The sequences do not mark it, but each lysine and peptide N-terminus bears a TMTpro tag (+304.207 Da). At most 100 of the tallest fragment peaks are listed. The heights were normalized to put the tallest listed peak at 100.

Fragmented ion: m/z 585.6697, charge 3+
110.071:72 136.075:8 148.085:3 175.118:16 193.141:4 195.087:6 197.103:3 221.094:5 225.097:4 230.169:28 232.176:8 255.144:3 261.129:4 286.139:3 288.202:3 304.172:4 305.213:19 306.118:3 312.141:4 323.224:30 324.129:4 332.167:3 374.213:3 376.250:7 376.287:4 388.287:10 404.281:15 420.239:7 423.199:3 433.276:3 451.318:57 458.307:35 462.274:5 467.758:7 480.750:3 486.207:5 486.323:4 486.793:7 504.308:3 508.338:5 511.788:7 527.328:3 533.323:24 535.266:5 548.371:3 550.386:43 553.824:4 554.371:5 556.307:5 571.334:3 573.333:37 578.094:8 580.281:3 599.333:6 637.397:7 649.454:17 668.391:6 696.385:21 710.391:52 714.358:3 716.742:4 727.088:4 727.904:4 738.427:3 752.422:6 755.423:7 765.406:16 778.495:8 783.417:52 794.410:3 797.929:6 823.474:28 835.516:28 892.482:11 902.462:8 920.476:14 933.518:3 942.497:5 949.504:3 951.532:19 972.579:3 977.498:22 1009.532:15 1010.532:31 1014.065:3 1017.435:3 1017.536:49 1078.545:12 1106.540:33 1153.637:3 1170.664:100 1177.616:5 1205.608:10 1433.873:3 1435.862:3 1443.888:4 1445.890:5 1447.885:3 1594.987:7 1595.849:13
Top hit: VEYSHGEVVK
Estimated confidence: 0.99
Alternatives: none in contention
Calculated mass: 1753.9860 Da
Precursor mass error: +0.7 ppm
Explained intensity: 43%
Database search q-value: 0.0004
Protein match: Complement factor H (Cfh, P06909)
Residues: 646-655
Taxon: Mus musculus
Precursor neutral mass: 1753.987 Da
Stretches of unproven order: none
Assigned peaks: y1 (451.318) | y2 (550.386) | y3 (649.454) | y4 (778.495) | y5 (835.516) | y6 (972.579) | y6^2 (486.793) | b1 (404.281) | b2 (533.323) | b3 (696.385) | b4 (783.417) | b5 (920.476) | b6 (977.498) | b7 (1106.540) | b8 (1205.608) | b4-18 (765.406) | b5-18 (902.462) | a1 (376.287) | a3 (668.391) | a4 (755.423) | a5 (892.482) | a6 (949.504) | a7 (1078.545) | a8 (1177.616) | GEV internal (286.139) | HGE-18 internal (306.118) | HGE internal (324.129) | HGEV internal (423.199) | H immonium (110.071) | Y immonium (136.075) | intact tag (305.213)

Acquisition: In terms of species, the sample is from Mus musculus. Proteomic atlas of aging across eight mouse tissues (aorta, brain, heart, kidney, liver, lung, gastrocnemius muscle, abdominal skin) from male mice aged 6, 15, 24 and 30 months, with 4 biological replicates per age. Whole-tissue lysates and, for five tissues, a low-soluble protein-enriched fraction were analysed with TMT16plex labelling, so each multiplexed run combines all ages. Sample details: strain: C57BL/6J; genotype: wild type; mixed in run: ages 6, 15, 24 and 30 months. The digest was prepared with trypsin. The instrument used was Orbitrap Fusion Lumos.